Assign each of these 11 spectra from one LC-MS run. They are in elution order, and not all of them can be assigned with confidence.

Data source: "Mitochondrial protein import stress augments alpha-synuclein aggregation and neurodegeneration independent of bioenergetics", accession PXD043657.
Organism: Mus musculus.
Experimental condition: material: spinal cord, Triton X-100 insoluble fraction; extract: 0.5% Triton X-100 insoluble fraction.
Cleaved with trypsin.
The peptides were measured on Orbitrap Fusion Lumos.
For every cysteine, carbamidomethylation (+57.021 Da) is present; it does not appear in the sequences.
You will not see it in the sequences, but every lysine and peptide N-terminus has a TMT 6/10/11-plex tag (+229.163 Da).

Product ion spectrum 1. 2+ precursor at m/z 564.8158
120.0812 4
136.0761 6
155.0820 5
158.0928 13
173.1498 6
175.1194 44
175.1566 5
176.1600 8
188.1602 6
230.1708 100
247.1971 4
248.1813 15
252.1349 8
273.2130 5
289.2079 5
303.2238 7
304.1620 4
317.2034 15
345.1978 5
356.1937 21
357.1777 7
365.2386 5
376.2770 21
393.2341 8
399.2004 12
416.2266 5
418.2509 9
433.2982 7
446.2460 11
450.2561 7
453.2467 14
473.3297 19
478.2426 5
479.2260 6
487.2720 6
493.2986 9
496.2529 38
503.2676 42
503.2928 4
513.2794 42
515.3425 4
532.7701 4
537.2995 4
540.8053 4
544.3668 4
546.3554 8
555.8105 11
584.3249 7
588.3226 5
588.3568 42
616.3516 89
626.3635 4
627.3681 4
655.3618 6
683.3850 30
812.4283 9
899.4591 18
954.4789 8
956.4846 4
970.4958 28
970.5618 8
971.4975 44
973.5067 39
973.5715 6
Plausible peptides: {"SEGLPPGSR": 0.99}
Labelled peaks: 158.0928 y1-NH3 | 175.1194 y1 | 230.1708 intact tag | 252.1349 internal PPG | 289.2079 a1 | 317.2034 b1 | 399.2004 y4-NH3 | 416.2266 y4 | 418.2509 a2 | 446.2460 b2 | 496.2529 y5-NH3 | 503.2676 b3 | 513.2794 y5 | 555.8105 prec-H2O^2+ | 588.3568 a4 | 616.3516 b4 | 626.3635 y6 | 683.3850 y7 | 812.4283 y8

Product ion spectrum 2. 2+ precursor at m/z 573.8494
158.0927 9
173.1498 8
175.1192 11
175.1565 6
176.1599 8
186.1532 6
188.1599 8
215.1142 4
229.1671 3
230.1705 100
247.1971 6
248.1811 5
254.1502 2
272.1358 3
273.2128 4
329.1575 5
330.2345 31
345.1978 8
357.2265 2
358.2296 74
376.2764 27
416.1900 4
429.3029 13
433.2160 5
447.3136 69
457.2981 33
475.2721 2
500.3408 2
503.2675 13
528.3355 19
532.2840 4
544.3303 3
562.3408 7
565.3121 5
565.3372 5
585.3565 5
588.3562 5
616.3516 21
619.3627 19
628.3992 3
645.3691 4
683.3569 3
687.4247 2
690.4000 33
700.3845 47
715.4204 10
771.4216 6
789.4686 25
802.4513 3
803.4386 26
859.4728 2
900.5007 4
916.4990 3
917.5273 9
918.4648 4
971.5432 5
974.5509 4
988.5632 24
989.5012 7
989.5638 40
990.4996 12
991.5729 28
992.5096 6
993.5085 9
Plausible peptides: {"QVAGDAK": 0.99}
Labelled peaks: 230.1705 intact tag | 330.2345 a1 | 358.2296 b1 | 376.2764 y1 | 429.3029 a2 | 447.3136 y2 | 457.2981 b2 | 500.3408 a3 | 528.3355 b3 | 544.3303 y3-H2O | 562.3408 y3 | 565.3372 prec-NH3^2+ | 585.3565 b4 | 619.3627 y4 | 683.3569 b5-NH3 | 690.4000 y5 | 700.3845 b5 | 771.4216 b6 | 789.4686 y6

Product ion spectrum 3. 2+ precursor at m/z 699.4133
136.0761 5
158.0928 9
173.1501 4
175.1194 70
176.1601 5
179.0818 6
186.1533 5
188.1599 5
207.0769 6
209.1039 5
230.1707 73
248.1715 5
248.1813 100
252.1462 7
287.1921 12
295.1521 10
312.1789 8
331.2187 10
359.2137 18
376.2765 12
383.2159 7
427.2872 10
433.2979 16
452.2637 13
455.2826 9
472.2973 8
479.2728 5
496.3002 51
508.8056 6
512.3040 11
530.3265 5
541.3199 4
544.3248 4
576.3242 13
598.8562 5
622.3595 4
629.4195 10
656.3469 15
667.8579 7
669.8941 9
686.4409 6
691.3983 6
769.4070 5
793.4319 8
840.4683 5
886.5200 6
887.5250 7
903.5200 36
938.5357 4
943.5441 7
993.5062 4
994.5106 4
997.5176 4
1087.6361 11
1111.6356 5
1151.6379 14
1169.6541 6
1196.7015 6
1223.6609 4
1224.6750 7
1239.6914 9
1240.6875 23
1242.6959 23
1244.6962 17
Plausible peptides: {"GPAGP(ox)SGPVGK": 0.40}
Labelled peaks: 230.1707 intact tag | 287.1921 b1 | 376.2765 y1 | 427.2872 a3 | 433.2979 y2 | 455.2826 b3 | 512.3040 b4 | 629.4195 y4 | 686.4409 y5 | 769.4070 b7 | 886.5200 y7 | 887.5250 y7 iso1 | 943.5441 y8 | 1111.6356 y10

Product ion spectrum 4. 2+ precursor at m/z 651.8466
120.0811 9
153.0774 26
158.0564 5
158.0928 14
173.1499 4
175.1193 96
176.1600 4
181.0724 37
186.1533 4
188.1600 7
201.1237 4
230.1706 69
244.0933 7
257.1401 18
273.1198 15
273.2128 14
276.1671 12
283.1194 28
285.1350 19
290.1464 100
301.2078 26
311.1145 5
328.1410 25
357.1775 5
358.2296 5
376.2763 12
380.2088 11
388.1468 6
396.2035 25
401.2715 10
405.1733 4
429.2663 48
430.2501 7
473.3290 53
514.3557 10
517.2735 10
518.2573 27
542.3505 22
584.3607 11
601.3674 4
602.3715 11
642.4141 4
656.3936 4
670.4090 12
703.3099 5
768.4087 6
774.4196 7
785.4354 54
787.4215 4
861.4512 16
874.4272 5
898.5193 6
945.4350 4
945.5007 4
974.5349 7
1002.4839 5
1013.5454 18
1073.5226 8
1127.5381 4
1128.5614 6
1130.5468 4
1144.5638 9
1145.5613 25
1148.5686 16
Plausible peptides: {"AQLQDLN(deam)DR": 0.99}
Labelled peaks: 158.0928 y1-NH3 | 175.1193 y1 | 230.1706 intact tag | 244.0933 internal QD | 273.1198 y2-NH3 | 273.2128 a1 | 290.1464 y2 | 301.2078 b1 | 357.1775 internal LQD | 388.1468 y3-NH3 | 401.2715 a2 | 405.1733 y3 | 429.2663 b2 | 514.3557 a3 | 518.2573 y4 | 542.3505 b3 | 642.4141 a4 | 670.4090 b4 | 768.4087 b5-NH3 | 785.4354 b5 | 874.4272 y7 | 898.5193 b6 | 1002.4839 y8 | 1013.5454 b7

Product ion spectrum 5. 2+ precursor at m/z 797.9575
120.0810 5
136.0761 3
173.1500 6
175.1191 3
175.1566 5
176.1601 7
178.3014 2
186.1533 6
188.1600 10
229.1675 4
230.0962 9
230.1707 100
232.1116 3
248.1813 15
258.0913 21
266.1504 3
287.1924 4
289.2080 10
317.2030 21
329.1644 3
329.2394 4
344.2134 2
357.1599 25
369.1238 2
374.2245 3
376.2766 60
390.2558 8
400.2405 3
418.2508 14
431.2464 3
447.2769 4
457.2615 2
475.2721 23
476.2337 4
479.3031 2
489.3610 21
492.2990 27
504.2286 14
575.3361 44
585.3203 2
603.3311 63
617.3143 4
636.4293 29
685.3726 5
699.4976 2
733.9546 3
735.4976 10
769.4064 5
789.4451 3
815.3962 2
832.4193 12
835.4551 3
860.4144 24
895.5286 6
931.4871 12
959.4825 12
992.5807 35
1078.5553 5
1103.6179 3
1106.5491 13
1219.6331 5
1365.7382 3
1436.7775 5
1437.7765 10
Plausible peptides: {"STGQPCVFIK": 0.99}
Labelled peaks: 120.0810 imm F | 230.0962 internal PC-CO | 230.1707 intact tag | 258.0913 internal PC | 289.2080 a1 | 317.2030 b1 | 357.1599 internal PCV | 376.2766 y1 | 390.2558 a2 | 400.2405 b2-H2O | 418.2508 b2 | 447.2769 a3 | 457.2615 b3-H2O | 475.2721 b3 | 489.3610 y2 | 504.2286 internal PCVF | 575.3361 a4 | 585.3203 b4-H2O | 603.3311 b4 | 617.3143 internal PCVFI | 636.4293 y3 | 735.4976 y4 | 789.4451 prec-NH3^2+ | 832.4193 a6 | 860.4144 b6 | 895.5286 y5 | 931.4871 a7 | 959.4825 b7 | 992.5807 y6 | 1078.5553 a8 | 1103.6179 y7-NH3 | 1106.5491 b8 | 1219.6331 b9

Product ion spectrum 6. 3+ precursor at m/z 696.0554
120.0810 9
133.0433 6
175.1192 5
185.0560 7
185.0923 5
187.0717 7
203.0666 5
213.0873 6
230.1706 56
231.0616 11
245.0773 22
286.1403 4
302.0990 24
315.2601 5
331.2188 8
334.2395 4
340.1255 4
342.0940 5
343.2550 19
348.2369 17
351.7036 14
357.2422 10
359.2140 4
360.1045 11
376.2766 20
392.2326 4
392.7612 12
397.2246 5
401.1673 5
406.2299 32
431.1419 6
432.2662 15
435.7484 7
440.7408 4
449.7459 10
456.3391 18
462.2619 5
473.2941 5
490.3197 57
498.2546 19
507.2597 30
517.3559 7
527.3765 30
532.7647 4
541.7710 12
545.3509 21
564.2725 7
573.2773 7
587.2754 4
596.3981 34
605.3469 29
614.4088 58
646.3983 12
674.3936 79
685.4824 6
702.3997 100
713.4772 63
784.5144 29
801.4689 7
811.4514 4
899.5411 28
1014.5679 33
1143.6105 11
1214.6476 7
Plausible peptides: {"LIASVADDEAAVPN(deam)NK": 0.99}
Labelled peaks: 185.0923 internal PN(deam)-CO | 187.0717 internal AD | 203.0666 internal DD-CO | 213.0873 internal PN(deam) | 230.1706 intact tag | 231.0616 internal DD | 245.0773 internal DE | 286.1403 internal VAD | 302.0990 internal ADD | 315.2601 a1 | 342.0940 internal DDE-H2O | 343.2550 b1 | 351.7036 y4^2+ | 360.1045 internal DDE | 376.2766 y1 | 401.1673 internal VADD | 431.1419 internal ADDE | 456.3391 b2 | 473.2941 y2-NH3 | 490.3197 y2 | 527.3765 b3 | 596.3981 b4-H2O | 605.3469 y3 | 614.4088 b4 | 685.4824 a5 | 702.3997 y4 | 713.4772 b5 | 784.5144 b6 | 801.4689 y5 | 899.5411 b7 | 1014.5679 b8 | 1143.6105 b9 | 1214.6476 b10

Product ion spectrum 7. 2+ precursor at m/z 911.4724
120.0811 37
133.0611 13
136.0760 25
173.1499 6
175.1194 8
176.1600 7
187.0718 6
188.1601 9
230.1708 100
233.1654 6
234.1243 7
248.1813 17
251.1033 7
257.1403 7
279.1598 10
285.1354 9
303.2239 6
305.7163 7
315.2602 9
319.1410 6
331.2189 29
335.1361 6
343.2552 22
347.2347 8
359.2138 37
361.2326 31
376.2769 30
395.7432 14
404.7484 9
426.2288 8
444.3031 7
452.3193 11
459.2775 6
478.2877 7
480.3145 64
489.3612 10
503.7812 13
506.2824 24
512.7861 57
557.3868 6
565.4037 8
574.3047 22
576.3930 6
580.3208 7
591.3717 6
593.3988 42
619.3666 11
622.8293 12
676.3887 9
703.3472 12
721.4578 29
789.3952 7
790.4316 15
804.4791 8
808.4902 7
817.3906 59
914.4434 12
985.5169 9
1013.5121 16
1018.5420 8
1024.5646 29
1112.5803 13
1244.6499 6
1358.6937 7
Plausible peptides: {"LHLQSTDYGNFLAN": 0.99}
Labelled peaks: 120.0811 imm F | 133.0611 y1 | 136.0760 imm Y | 187.0718 y2-NH3 | 230.1708 intact tag | 315.2602 a1 | 319.1410 internal GNF | 335.1361 internal YGN | 343.2552 b1 | 452.3193 a2 | 480.3145 b2 | 503.7812 b7-H2O^2+ | 512.7861 b7^2+ | 565.4037 a3 | 593.3988 b3 | 622.8293 b9^2+ | 721.4578 b4 | 808.4902 b5 | 1024.5646 b7 | 1244.6499 b9 | 1358.6937 b10

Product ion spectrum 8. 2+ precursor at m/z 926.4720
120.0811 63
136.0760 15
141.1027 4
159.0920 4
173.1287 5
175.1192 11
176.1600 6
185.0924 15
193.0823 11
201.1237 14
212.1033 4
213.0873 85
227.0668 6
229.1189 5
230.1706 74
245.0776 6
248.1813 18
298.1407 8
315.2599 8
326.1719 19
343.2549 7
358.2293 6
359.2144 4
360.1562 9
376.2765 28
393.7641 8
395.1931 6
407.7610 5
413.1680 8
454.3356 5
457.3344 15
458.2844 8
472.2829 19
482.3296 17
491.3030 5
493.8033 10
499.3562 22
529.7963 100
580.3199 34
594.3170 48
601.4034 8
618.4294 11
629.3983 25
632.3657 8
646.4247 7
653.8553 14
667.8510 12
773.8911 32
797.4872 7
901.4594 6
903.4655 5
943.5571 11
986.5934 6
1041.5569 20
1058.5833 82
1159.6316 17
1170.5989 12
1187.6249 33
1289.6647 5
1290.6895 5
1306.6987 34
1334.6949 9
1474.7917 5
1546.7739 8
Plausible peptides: {"LRFPAEDEFPDLSS": 0.99}
Labelled peaks: 120.0811 imm F | 173.1287 internal LS-CO | 185.0924 internal PD-CO | 193.0823 y2 | 201.1237 internal LS | 213.0873 internal PD | 227.0668 internal ED-H2O | 229.1189 internal DL | 230.1706 intact tag | 245.0776 internal ED | 298.1407 internal PAE | 315.2599 a1 | 326.1719 internal PDL | 343.2549 b1 | 360.1562 internal FPD | 413.1680 internal PAED | 482.3296 b2-NH3 | 499.3562 b2 | 529.7963 b7^2+ | 594.3170 b8^2+ | 618.4294 a3 | 629.3983 b3-NH3 | 646.4247 b3 | 667.8510 b9^2+ | 773.8911 b11^2+ | 797.4872 b5-NH3 | 943.5571 b6 | 1041.5569 b7-NH3 | 1058.5833 b7 | 1159.6316 a8 | 1170.5989 b8-NH3 | 1187.6249 b8 | 1306.6987 a9 | 1334.6949 b9 | 1546.7739 b11

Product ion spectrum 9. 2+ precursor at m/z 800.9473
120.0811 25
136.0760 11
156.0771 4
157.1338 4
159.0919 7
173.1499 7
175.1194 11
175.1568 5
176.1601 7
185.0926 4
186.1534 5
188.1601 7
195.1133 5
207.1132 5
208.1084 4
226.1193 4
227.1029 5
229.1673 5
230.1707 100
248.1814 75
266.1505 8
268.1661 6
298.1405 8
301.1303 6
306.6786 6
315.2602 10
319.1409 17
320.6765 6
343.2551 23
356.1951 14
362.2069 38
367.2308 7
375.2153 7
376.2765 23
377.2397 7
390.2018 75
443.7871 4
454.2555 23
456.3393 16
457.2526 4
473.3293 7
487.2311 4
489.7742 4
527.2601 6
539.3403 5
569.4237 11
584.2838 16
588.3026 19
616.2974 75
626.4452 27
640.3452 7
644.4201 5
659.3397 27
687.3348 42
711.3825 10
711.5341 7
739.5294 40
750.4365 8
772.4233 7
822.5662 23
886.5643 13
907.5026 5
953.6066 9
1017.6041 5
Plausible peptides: {"LILGLM(ox)MPPAHY": 0.99}
Labelled peaks: 136.0760 imm Y | 230.1707 intact tag | 301.1303 y2-H2O | 315.2602 a1 | 319.1409 y2 | 343.2551 b1 | 456.3393 b2 | 487.2311 y4 | 569.4237 b3 | 584.2838 y5 | 626.4452 b4 | 711.5341 a5 | 739.5294 b5 | 822.5662 b6-CH4SO | 886.5643 b6 | 953.6066 b7-CH4SO | 1017.6041 b7

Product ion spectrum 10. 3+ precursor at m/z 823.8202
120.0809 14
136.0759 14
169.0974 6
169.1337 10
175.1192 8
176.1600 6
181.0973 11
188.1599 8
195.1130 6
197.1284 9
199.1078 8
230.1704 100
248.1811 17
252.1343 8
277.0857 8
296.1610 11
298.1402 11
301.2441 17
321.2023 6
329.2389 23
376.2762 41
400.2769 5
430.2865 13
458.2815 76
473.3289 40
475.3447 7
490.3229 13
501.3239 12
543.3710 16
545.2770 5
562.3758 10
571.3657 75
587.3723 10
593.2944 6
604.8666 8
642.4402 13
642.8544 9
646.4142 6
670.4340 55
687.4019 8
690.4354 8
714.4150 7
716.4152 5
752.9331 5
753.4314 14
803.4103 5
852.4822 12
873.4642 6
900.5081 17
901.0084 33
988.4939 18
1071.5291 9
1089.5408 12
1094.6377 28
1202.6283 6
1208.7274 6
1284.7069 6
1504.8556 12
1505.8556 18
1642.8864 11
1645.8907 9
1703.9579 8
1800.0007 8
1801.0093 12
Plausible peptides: {"VELVPPTPAEIPTAIQSVK, carrying a sodium ion in place of a proton (+21.982 Da) at an undetermined site": 0.90}
Labelled peaks: 230.1704 intact tag | 296.1610 internal PPT | 301.2441 a1 | 329.2389 b1 | 376.2762 y1 | 430.2865 a2 | 458.2815 b2 | 475.3447 y2 | 543.3710 a3 | 562.3758 y3 | 571.3657 b3 | 642.4402 a4 | 670.4340 b4 | 690.4354 y4 | 752.9331 y12^2+ | 900.5081 y15^2+ | 901.0084 y15^2+ iso1 | 1284.7069 b10 | 1504.8556 y12 | 1505.8556 y12 iso1 | 1800.0007 y15 | 1801.0093 y15 iso1

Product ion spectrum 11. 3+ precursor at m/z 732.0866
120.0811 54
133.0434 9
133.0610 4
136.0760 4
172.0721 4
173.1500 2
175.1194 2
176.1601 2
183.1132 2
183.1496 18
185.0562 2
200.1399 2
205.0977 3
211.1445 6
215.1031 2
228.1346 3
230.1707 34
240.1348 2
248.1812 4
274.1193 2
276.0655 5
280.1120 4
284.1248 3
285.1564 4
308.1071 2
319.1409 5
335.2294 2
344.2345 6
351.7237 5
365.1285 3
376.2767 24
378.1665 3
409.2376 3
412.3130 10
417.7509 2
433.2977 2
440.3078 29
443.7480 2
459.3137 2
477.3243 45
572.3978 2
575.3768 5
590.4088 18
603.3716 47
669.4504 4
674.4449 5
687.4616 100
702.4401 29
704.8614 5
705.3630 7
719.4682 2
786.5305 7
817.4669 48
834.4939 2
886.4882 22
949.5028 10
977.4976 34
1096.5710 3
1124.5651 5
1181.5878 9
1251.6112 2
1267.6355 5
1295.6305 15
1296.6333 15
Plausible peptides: {"PIYVDCFGNLVPLTK": 0.99}
Labelled peaks: 120.0811 imm F | 133.0434 imm C(cam) | 136.0760 imm Y | 172.0721 internal GN | 183.1496 internal PL-CO | 200.1399 internal NL-CO | 205.0977 internal FG | 211.1445 internal PL | 215.1031 internal VD | 228.1346 internal NL | 230.1707 intact tag | 276.0655 internal DC | 280.1120 internal CF-CO | 285.1564 internal GNL | 308.1071 internal CF | 319.1409 internal FGN | 335.2294 y4-H2O^2+ | 344.2345 y4^2+ | 365.1285 internal CFG | 376.2767 y1 | 378.1665 internal YVD | 412.3130 a2 | 440.3078 b2 | 459.3137 y2-H2O | 477.3243 y2 | 572.3978 y3-H2O | 575.3768 a3 | 590.4088 y3 | 603.3716 b3 | 669.4504 y4-H2O | 674.4449 a4 | 687.4616 y4 | 702.4401 b4 | 786.5305 y5 | 817.4669 b5 | 949.5028 a6 | 977.4976 b6 | 1096.5710 a7 | 1124.5651 b7 | 1181.5878 b8 | 1267.6355 a9 | 1295.6305 b9 | 1296.6333 b9 iso1